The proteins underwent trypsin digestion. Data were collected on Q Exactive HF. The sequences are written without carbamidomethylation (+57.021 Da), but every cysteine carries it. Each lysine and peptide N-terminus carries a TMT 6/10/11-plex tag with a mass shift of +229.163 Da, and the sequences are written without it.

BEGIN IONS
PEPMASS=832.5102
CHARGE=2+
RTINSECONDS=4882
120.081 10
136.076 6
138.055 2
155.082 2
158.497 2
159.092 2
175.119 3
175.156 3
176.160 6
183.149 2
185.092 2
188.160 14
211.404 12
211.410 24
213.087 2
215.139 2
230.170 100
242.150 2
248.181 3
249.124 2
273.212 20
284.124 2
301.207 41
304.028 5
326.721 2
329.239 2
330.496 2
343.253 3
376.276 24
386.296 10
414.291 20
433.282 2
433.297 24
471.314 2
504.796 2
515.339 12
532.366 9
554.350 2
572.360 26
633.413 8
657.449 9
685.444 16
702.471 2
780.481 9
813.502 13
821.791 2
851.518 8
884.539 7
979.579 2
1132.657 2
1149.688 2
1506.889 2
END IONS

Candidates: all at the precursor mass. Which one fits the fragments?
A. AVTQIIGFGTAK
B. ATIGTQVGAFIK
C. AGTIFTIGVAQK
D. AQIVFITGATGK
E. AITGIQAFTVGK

Best fit: E
Matched b and y ion counts: 2 for A, 5 for B, 3 for C, 3 for D and 16 for E.

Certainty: 0.99
What each peak is:
y(1) 376.276
y(2) 433.297
y(3) 532.366
y(4) 633.413
y(5) 780.481
y(6) 851.518
y(7) 979.579
y(9) 1149.688
b(1) 301.207
b(2) 414.291
b(3) 515.339
b(4) 572.360
b(5) 685.444
b(6) 813.502
b(7) 884.539
b(9) 1132.657
b(4)-H2O 554.350
a(1) 273.212
a(2) 386.296
a(5) 657.449
int. IT 215.139
int. IQ 242.150
int. FT 249.124
F immonium 120.081
cleaved tag 230.170